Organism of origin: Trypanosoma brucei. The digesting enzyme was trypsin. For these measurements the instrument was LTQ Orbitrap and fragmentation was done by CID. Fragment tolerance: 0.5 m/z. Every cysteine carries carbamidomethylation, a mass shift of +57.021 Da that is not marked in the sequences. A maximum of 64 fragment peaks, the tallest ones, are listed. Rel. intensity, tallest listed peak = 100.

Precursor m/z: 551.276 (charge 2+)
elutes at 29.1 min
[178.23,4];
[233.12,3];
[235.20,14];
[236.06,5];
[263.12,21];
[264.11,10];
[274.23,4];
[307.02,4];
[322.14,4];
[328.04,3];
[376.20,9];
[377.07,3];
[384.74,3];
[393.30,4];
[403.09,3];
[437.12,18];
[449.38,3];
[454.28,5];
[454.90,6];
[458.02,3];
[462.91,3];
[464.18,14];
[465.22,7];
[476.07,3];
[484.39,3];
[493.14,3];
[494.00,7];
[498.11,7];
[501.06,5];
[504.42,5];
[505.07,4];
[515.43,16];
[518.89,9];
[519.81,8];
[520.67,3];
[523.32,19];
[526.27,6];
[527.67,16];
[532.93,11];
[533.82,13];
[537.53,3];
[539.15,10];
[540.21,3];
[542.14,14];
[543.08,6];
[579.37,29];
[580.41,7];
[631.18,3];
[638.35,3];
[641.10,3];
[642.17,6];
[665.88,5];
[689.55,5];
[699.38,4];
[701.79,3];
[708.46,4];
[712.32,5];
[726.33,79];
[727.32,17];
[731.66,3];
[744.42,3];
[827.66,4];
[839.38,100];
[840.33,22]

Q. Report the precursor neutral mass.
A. Evaluating 2 × (m/z − 1.00728) gives 1100.537 Da.

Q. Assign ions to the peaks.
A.
- y2, 322.14
- y3, 393.30
- y4, 464.18
- y5, 579.37
- y6, 726.33
- y7, 839.38
- b2, 263.12
- b3, 376.20
- b4, 523.32
- b5, 638.35
- a2, 235.20
- precursor-H2O²⁺, 542.14
- b3 isotope, 377.07
- y5 isotope, 580.41
- y6 isotope, 727.32
- y7 isotope, 840.33

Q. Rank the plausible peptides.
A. VYIFDAAM[Oxidation]R [confident, 99%]

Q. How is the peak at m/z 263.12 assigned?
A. Ion: b2. m/z: 263.12. Corresponds to the first 2 residues (VY), charge 1+.